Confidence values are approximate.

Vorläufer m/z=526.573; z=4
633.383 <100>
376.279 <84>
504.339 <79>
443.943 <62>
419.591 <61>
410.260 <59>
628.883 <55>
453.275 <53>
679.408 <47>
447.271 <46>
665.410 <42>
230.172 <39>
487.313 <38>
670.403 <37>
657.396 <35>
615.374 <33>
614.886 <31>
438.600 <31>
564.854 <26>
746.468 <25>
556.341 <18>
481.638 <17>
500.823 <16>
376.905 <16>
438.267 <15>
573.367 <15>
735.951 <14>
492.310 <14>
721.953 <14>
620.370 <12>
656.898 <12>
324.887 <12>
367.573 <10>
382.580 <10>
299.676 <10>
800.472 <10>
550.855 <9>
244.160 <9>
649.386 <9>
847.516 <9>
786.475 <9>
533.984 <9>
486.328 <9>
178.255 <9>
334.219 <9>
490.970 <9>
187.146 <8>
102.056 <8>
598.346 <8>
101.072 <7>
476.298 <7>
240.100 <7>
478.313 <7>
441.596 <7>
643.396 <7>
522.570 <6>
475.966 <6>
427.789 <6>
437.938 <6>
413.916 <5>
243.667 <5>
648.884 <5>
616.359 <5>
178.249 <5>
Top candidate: [TMT6plex]-K[TMT6plex]RQEQQTLEQK[TMT6plex] (very high)
Mods: a TMT 6/10/11-plex tag on the N-terminus, a TMT 6/10/11-plex tag on K1 and a TMT 6/10/11-plex tag on K11 | Formula: C82[13C]12H162N23[15N]3O27 | Calculated monoisotopic mass: 2102.2416 Da | Share of listed intensity explained: 61% | Bond coverage: 7 of 10 | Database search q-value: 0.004 | Protein match: Chromosome partition protein Smc (smc, Q24U48) | Residues: 924-934 | Protein's organism: Desulfitobacterium hafniense | Observed mass: 2102.263 Da
Annotation: 101.072 (immonium Q), 102.056 (immonium E), 230.172 (tag ion), 244.160 (y2-NH3++), 334.219 (b4+++), 376.279 (y1), 376.905 (b5+++), 419.591 (b6+++), 427.789 (b3-NH3++), 453.275 (b7+++), 486.328 (y2-H2O), 487.313 (y2-NH3), 490.970 (b8+++), 492.310 (b4-NH3++), 500.823 (b4++), 504.339 (y2), 533.984 (b9+++), 556.341 (b5-NH3++), 564.854 (b5++), 615.374 (y3-H2O), 616.359 (y3-NH3), 620.370 (b6-NH3++), 628.883 (b6++), 633.383 (y3), 670.403 (b7-H2O++), 679.408 (b7++), 735.951 (b8++), 746.468 (y4), 800.472 (b9++), 847.516 (y5)

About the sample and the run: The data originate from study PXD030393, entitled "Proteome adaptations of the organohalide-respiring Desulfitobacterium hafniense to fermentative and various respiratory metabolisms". Sample organism: Desulfitobacterium hafniense DCB-2. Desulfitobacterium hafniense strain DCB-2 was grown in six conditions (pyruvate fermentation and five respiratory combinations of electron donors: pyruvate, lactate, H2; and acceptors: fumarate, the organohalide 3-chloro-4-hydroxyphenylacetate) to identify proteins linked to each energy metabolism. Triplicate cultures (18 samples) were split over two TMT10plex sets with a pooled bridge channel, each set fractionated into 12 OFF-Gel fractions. Sample details: strain: DCB-2; material: cells; extract: OFF-Gel peptide fraction; fraction: 11. Proteins were subjected to digestion with trypsin. Acquisition details: instrument Orbitrap Fusion Lumos, fragmentation HCD.